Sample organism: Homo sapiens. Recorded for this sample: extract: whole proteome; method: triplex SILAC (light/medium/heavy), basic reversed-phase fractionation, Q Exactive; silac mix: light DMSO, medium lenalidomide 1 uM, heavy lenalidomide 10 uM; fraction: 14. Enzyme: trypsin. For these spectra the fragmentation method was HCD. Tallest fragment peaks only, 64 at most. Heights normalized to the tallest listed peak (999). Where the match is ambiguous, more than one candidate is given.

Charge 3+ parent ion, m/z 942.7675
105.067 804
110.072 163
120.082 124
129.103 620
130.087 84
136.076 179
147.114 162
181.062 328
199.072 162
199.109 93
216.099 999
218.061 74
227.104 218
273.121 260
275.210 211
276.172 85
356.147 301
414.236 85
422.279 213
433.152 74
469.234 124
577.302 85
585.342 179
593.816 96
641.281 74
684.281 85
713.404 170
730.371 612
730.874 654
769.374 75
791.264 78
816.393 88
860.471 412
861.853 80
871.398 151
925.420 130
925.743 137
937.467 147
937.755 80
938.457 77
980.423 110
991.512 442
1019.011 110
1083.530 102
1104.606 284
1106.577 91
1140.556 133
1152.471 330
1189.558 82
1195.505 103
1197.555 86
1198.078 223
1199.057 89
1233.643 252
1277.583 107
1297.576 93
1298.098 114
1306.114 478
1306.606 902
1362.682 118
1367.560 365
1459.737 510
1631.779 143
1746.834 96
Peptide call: SQGC[Carbamidomethyl]NDEYKLGDPEELMFQYFKK (confidence 99%)
Modified residues: carbamidomethylation on C4 | Molecular formula: C125H184N30O41S2 | Calculated mass: 2825.2677 Da | Backbone bonds with an ion: 17 of 22 | Organism: Homo sapiens | Measured neutral mass: 2825.281 Da | Order not fixed by the main ion series: S1-Q2, D6-E7, Y8-L10, G11-D12
Annotation: 147.114 -> y1; 275.210 -> y2; 422.279 -> y3; 585.342 -> y4; 713.404 -> y5; 860.471 -> y6; 991.512 -> y7; 1104.606 -> y8; 1233.643 -> y9; 1362.682 -> y10; 1459.737 -> y11; 730.371 -> y11^2; 1631.779 -> y13; 816.393 -> y13^2; 1140.556 -> y18^2; 1277.583 -> y20^2; 1306.114 -> y21^2; 216.099 -> b2; 273.121 -> b3; 433.152 -> b4; 791.264 -> b7; 1195.505 -> b10; 1367.560 -> b12; 684.281 -> b12^2; 861.853 -> b15^2; 129.103 -> y1-H2O; 130.087 -> y1-NH3; 1297.576 -> y21-NH3^2; 199.072 -> b2-NH3; 199.109 -> int PE-CO; 218.061 -> int GC[Carbamidomethyl]; 227.104 -> int PE; 276.172 -> int FK; 356.147 -> int PEE; 414.236 -> int KLGD; 469.234 -> int PEEL; 120.082 -> immonium F; 136.076 -> immonium Y; 730.874 -> y11^2 M+1; 1306.606 -> y21^2 M+1